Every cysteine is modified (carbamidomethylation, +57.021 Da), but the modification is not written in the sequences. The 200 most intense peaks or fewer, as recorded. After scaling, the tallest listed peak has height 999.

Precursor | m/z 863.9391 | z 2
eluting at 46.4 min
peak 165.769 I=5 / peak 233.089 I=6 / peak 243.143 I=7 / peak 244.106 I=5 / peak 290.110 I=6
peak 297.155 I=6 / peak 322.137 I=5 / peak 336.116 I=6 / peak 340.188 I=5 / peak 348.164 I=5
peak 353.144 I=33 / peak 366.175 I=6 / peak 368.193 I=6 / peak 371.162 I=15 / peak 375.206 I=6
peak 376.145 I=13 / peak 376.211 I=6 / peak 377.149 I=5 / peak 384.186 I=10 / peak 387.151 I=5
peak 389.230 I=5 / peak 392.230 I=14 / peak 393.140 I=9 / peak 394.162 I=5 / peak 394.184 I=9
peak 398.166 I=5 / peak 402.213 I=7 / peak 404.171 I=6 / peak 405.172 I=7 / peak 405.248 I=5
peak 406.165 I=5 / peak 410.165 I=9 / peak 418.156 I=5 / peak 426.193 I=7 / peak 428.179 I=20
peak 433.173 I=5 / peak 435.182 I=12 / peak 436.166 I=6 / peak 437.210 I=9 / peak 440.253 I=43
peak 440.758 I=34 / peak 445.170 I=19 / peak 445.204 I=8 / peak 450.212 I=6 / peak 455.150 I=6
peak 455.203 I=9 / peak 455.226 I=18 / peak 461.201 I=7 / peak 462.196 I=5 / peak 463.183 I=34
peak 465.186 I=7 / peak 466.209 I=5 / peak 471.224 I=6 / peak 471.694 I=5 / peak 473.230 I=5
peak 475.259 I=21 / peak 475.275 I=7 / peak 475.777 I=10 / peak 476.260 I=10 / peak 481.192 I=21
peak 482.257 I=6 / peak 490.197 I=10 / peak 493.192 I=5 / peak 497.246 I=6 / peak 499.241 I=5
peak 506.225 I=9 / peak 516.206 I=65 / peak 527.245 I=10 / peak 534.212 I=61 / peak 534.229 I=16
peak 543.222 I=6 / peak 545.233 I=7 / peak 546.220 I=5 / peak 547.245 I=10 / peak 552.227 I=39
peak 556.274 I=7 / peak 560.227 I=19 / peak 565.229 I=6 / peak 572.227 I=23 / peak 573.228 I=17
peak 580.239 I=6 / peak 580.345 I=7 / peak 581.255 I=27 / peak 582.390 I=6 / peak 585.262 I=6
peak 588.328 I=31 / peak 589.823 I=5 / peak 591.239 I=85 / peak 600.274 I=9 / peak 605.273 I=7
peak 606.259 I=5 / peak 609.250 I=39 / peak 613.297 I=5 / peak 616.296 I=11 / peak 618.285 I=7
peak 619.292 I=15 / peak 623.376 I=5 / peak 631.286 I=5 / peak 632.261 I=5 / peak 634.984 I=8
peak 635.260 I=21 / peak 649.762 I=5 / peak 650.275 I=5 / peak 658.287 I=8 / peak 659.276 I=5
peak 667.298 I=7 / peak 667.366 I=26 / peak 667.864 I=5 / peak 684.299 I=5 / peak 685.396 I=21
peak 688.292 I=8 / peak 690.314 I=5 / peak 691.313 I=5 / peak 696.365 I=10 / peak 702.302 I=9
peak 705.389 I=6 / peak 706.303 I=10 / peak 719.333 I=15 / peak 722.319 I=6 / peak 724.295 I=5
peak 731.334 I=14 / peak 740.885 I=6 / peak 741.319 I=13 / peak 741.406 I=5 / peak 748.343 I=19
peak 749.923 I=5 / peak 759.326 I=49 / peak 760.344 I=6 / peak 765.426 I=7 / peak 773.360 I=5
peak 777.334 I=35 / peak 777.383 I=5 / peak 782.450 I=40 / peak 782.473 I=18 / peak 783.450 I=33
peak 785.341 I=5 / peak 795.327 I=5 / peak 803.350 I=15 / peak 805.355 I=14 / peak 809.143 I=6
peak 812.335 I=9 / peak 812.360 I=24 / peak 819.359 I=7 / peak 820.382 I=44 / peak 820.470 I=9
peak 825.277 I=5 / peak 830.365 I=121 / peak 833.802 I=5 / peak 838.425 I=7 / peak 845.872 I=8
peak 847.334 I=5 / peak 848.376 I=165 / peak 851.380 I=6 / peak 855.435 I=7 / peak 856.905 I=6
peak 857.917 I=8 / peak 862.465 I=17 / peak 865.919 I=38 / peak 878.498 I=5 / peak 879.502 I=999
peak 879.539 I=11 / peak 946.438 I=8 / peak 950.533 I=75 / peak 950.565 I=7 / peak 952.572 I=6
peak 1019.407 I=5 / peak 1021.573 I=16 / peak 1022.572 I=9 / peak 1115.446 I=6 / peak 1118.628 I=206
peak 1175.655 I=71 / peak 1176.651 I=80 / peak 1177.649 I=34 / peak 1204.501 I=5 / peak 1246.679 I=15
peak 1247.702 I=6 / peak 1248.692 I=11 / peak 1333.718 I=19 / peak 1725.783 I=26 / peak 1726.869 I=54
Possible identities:
* ETYSAGPAAPPPISGGVR	99%
Formula: C76H119N21O25
Calculated monoisotopic mass: 1725.8686 Da
Intensity explained: 68%
Protein: Fibrinogen beta chain (fgb, A0A6P6JKQ8)
Protein positions: 48-65
Order not fixed by the main ion series: E1-Y3, P12-I13, S14-R18
Peak labels: y5 = 475.259, y7 = 685.396, y8 = 782.450, y9 = 879.502, y9^2 = 440.253, y10 = 950.533, y10^2 = 475.777, y11 = 1021.573, y12 = 1118.628, y13 = 1175.655, y13^2 = 588.328, y14 = 1246.679, y15 = 1333.718, y15^2 = 667.366, b3 = 394.162, b4 = 481.192, b5 = 552.227, b6 = 609.250, b7 = 706.303, b8 = 777.334, b9 = 848.376, y8-NH3 = 765.426, b3-H2O = 376.145, b4-H2O = 463.183, b5-H2O = 534.212, b6-H2O = 591.239, b7-H2O = 688.292, b8-H2O = 759.326, b9-H2O = 830.365, a6 = 581.255, a9 = 820.382, parent-NH3^2 = 855.435, parent = 1726.869, int(AGPA) = 297.155, int(YSA) = 322.137, int(PPPI) = 405.248, b3-H2O M+1 = 377.149, y9^2 M+1 = 440.758, y5 M+1 = 476.260, y15^2 M+1 = 667.864, y8 M+1 = 783.450, y11 M+1 = 1022.572, y13 M+1 = 1176.651, y13 M+2 = 1177.649

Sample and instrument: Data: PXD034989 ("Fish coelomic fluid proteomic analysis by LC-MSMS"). Protein cleavage by trypsin. These spectra were measured on timsTOF Pro.